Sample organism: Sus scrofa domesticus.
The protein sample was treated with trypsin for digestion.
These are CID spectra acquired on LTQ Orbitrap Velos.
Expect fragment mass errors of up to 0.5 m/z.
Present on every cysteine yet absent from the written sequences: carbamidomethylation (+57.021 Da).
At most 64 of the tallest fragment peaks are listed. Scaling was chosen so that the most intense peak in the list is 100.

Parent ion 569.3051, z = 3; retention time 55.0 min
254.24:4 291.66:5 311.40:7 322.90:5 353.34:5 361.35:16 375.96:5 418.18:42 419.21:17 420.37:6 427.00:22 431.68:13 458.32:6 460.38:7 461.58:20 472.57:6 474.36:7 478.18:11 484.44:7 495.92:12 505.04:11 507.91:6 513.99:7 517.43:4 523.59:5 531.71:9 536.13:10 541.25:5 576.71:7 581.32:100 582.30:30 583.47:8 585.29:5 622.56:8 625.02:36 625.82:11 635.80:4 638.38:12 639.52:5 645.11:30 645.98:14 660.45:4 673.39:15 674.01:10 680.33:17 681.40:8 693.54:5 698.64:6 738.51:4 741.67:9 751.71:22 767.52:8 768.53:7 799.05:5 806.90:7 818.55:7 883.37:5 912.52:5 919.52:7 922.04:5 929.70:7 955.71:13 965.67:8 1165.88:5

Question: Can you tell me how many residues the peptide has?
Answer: Residues: 15.

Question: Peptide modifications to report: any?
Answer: None to report.

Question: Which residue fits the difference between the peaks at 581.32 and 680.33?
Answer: The residue mass of valine (V) is 99.07, which matches the gap of 99.01.

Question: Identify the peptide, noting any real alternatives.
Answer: ERPVGVLTSSVYGWR
Probability correct: 0.99

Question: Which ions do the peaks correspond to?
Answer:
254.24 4 none
291.66 5 none
311.40 7 none
322.90 5 none
353.34 5 none
361.35 16 y2
375.96 5 none
418.18 42 y3
419.21 17 y3 isotope
420.37 6 none
427.00 22 b8²⁺
431.68 13 none
458.32 6 none
460.38 7 none
461.58 20 b9-H2O²⁺
472.57 6 none
474.36 7 none
478.18 11 y8²⁺
484.44 7 none
495.92 12 none
505.04 11 b10-H2O²⁺
507.91 6 none
513.99 7 b10²⁺
517.43 4 none
523.59 5 none
531.71 9 none
536.13 10 none
541.25 5 none
576.71 7 none
581.32 100 y4
582.30 30 y4 isotope
583.47 8 none
585.29 5 none
622.56 8 none
625.02 36 none
625.82 11 none
635.80 4 none
638.38 12 b6
639.52 5 b6 isotope
645.11 30 b12²⁺
645.98 14 none
660.45 4 none
673.39 15 b13²⁺
674.01 10 none
680.33 17 y5
681.40 8 y5 isotope
693.54 5 none
698.64 6 none
738.51 4 none
741.67 9 none
751.71 22 b7
767.52 8 y6
768.53 7 none
799.05 5 none
806.90 7 none
818.55 7 none
883.37 5 none
912.52 5 none
919.52 7 none
922.04 5 none
929.70 7 none
955.71 13 y8
965.67 8 none
1165.88 5 none

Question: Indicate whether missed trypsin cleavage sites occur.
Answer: Zero.